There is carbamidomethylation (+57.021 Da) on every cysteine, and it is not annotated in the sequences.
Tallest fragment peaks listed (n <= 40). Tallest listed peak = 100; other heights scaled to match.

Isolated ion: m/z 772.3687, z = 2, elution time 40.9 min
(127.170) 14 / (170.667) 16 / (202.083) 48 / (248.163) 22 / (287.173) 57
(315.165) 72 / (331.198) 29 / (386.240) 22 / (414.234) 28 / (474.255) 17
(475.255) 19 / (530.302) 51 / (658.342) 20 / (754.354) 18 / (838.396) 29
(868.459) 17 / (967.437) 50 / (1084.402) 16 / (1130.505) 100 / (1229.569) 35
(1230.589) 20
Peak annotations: 331.20 = y3 +PSK, 838.40 = y7, 967.44 = y8 +E, 1130.51 = y9 +Y, 1229.57 = y10 +V, 202.08 = b3 +SGG, 315.17 = b4 +L, 414.23 = b5 +V, 287.17 = a4, 386.24 = a5
Best match: SGGLVYEYSQEPSK
Conf.: 0.90
Calculated mass: 1542.7202 Da; Precursor error: +1.7 ppm; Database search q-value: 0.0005; Source protein: 1,3-beta-glucanosyltransferase (AO090701000389, Q2U8L0); Termini: one end was not made by the enzyme

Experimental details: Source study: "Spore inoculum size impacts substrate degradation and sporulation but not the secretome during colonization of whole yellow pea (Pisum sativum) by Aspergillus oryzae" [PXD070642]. Species listed for the study: Lathyrus oleraceus and Aspergillus oryzae RIB40. Conditions of this sample: material: aqueous extract of colonized pea; time: 7 days; medium: whole yellow pea (solid-state fermentation). The digest was prepared with trypsin. Which instrument? Orbitrap Exploris 480.